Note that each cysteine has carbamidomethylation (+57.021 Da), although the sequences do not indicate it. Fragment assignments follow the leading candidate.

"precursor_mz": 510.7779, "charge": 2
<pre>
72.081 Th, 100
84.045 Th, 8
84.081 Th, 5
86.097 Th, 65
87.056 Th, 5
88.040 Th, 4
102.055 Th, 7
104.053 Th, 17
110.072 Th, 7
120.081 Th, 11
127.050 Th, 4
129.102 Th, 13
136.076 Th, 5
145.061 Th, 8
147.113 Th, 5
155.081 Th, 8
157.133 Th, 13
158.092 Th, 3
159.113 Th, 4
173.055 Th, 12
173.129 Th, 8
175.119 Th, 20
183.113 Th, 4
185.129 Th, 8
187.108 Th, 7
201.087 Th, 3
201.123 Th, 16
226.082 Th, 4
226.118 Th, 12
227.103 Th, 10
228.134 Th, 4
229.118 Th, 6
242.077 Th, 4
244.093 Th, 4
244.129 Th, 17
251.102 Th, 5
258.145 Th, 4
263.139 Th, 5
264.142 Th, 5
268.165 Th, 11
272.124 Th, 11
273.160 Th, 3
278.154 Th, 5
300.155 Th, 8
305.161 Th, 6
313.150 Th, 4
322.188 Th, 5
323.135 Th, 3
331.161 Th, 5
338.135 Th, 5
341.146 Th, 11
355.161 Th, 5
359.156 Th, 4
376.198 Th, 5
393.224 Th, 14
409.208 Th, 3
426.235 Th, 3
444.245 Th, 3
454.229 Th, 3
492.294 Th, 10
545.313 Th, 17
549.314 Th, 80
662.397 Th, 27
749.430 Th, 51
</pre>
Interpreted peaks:
* 175.119 = y1
* 322.188 = y2
* 393.224 = y3
* 492.294 = y4
* 549.314 = y5
* 662.397 = y6
* 749.430 = y7
* 173.055 = b2
* 272.124 = b3
* 359.156 = b4
* 158.092 = y1-NH3
* 305.161 = y2-NH3
* 376.198 = y3-NH3
* 341.146 = b4-H2O
* 454.229 = b5-H2O
* 88.040 = a1
* 145.061 = a2
* 244.129 = a3
* 331.161 = a4
* 159.113 = int(VS-CO)
* 173.129 = int(SL-CO)
* 183.113 = int(SL-H2O)
* 187.108 = int(VS)
* 201.123 = int(SL)
* 228.134 = int(GVA)
* 258.145 = int(SLG)
* 72.081 = imm. V
* 86.097 = imm. L/I
* 120.081 = imm. F
Assignment: N[Deamidated]GVSLGVAFR
Confidence: 99%
Not ruled out: none
Modifications: deamidation on N1
Monoisotopic mass: 1019.5400 Da
Bond coverage: 8 of 9
Source protein: Heterogeneous nuclear ribonucleoprotein U-like 1 (hnrnpul1, A0A8P4KHD6)
Precursor neutral mass: 1019.541 Da

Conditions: This sample is of Dicentrarchus labrax origin. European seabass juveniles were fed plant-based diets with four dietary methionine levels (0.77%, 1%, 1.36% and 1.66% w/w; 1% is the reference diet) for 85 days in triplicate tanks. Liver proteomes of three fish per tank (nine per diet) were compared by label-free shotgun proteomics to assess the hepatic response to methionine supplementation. The sample: material: liver; time: 85 days of feeding. The proteins underwent trypsin digestion. The instrument was Q Exactive.